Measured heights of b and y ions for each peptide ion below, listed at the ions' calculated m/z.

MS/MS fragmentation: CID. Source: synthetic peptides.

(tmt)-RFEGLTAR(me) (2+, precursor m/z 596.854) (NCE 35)
• 1004.573 → 65 b7
• 933.536 → 11 b6
• 832.488 → 11 b5
• 807.436 → 82 y7
• 719.404 → 3 b4
• 662.382 → 82 b3
• 660.367 → 14 y6
• 533.340 → 19 b2
• 531.325 → 100 y5
• 502.790 → 35 b7(2+)
• 474.303 → 6 y4
• 467.271 → 15 b6(2+)
• 416.748 → 6 b5(2+)
• 404.222 → 2 y7(2+)
• 386.271 → 40 b1
• 361.219 → 5 y3
• 360.206 → 4 b4(2+)
• 330.687 → 2 y6(2+)
• 260.172 → 5 y2
• 189.135 → 32 y1

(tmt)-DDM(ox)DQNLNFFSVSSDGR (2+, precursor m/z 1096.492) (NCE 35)
• 1960.843 → 38 b15
• 1732.760 → 25 y15
• 1485.652 → 12 b10
• 1470.697 → 100 y13
• 1342.639 → 12 y12
• 1338.583 → 12 b9
• 1228.596 → 12 y11
• 1115.512 → 25 y10
• 1001.469 → 12 y9
• 854.400 → 25 y8
• 722.286 → 62 b4
• 707.332 → 25 y7
• 521.231 → 12 y5
• 460.224 → 50 b2

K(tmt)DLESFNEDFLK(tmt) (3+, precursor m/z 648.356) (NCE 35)
• 1141.609 → 2 y7
• 1063.562 → 1 b7
• 994.541 → 5 y6
• 949.519 → 8 b6
• 880.498 → 6 y5
• 802.451 → 7 b5
• 793.401 → 2 y11(2+)
• 784.396 → 100 b11(2+)
• 751.455 → 26 y4
• 735.888 → 8 y10(2+)
• 727.854 → 64 b10(2+)
• 715.419 → 16 b4
• 679.346 → 2 y9(2+)
• 654.319 → 7 b9(2+)
• 636.428 → 32 y3
• 614.824 → 5 y8(2+)
• 596.806 → 36 b8(2+)
• 586.376 → 5 b3
• 571.308 → 6 y7(2+)
• 532.285 → 11 b7(2+)
• 497.774 → 4 y6(2+)
• 489.360 → 60 y2
• 475.263 → 6 b6(2+)
• 473.292 → 5 b2
• 401.729 → 1 b5(2+)
• 376.276 → 83 y1
• 245.184 → 1 y2(2+)

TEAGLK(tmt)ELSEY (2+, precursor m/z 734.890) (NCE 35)
• 1238.683 → 7 y9
• 1167.646 → 8 y8
• 1158.657 → 23 b9
• 1110.624 → 4 y7
• 1071.625 → 52 b8
• 997.540 → 20 y6
• 958.541 → 17 b7
• 829.498 → 24 b6
• 684.366 → 5 y10(2+)
• 644.353 → 100 b10(2+)
• 640.282 → 10 y5
• 619.845 → 39 y9(2+)
• 584.327 → 8 y8(2+)
• 579.832 → 24 b9(2+)
• 536.316 → 16 b8(2+)
• 511.240 → 5 y4
• 499.274 → 1 y6(2+)
• 479.774 → 9 b7(2+)
• 472.240 → 5 b5
• 415.253 → 2 b6(2+)
• 398.156 → 12 y3
• 359.156 → 2 b4
• 311.124 → 4 y2
• 302.135 → 2 b3
• 231.098 → 3 b2

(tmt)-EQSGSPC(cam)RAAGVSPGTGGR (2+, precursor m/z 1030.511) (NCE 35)
• 1885.902 → 12 b18
• 1771.859 → 4 b16
• 1516.738 → 19 b13
• 1486.718 → 3 y16
• 1429.706 → 20 b12
• 1342.664 → 5 y14
• 1330.637 → 5 b11
• 1273.616 → 5 b10
• 1245.612 → 2 y13
• 1202.578 → 4 b9
• 1131.541 → 14 b8
• 1085.581 → 2 y12
• 975.440 → 6 b7
• 943.455 → 28 b18(2+)
• 929.480 → 23 y11
• 914.944 → 8 b17(2+)
• 886.433 → 4 b16(2+)
• 858.443 → 12 y10
• 851.408 → 100 y18(2+)
• 815.410 → 5 b6
• 807.399 → 2 b14(2+)
• 787.406 → 9 y9
• 758.872 → 1 b13(2+)
• 743.863 → 7 y16(2+)
• 730.384 → 3 y8
• 718.357 → 18 b5
• 715.356 → 5 b12(2+)
• 671.836 → 3 y14(2+)
• 665.822 → 5 b11(2+)
• 631.325 → 20 b4
• 623.309 → 2 y13(2+)
• 574.303 → 7 b3
• 544.284 → 19 y6
• 487.271 → 9 b2
• 447.231 → 3 y5
• 359.213 → 6 b1
• 289.162 → 2 y3